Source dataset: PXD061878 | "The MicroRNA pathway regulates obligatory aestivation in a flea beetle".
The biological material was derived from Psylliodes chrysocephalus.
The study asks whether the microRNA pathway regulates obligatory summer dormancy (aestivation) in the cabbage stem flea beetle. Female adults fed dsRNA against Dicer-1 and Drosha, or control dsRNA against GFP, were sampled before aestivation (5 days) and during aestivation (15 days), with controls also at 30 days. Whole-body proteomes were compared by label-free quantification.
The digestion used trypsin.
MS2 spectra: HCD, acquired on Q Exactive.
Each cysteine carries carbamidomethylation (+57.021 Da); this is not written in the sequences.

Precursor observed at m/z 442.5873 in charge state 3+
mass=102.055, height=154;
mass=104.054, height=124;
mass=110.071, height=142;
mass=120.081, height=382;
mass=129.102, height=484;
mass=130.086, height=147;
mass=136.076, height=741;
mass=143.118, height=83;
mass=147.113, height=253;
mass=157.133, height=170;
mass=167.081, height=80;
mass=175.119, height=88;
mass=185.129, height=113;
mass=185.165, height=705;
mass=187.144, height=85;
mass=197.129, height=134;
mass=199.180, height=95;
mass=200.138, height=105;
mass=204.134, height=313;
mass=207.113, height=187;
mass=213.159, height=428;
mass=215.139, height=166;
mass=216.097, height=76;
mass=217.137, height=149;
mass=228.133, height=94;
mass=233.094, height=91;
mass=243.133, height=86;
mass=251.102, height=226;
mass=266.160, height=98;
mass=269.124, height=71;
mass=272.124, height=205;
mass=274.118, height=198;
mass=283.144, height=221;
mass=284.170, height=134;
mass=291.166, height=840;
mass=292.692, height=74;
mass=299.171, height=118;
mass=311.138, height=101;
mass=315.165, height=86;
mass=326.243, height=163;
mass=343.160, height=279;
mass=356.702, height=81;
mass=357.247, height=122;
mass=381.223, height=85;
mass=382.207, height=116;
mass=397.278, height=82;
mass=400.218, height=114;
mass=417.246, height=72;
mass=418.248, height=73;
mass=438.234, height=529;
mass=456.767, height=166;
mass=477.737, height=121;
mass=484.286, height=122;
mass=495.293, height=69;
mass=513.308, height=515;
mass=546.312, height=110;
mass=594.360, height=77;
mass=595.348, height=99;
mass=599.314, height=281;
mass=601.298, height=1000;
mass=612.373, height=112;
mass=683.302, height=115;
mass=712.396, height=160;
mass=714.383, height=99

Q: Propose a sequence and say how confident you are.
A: {"LVLANTLYFSGK": "very strong, 99%"}

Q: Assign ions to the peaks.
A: y1 +K at 147.11, y2 +G at 204.13, y3 +S at 291.17, y4 +F at 438.23, y5 +Y at 601.30, y6 +L at 714.38, b2 +LV at 213.16, b3 +L at 326.24, b4 +A at 397.28, b6 +NT at 612.37, y1-H2O at 129.10, y1-NH3 at 130.09, b6-H2O at 594.36, b6-NH3 at 595.35, a2 at 185.17, internal-LA-CO at 157.13, internal-LA at 185.13, internal-TL-CO at 187.14, internal-TL-H2O at 197.13, internal-TL at 215.14, internal-NT at 216.10, internal-YF-CO at 283.14, internal-LAN at 299.17, internal-YF at 311.14, internal-LANT at 400.22, Imm-F at 120.08, Imm-Y at 136.08

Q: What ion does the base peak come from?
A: m/z 601.298 is assigned as y5, that is, the last 5 residues (YFSGK), charge 1+.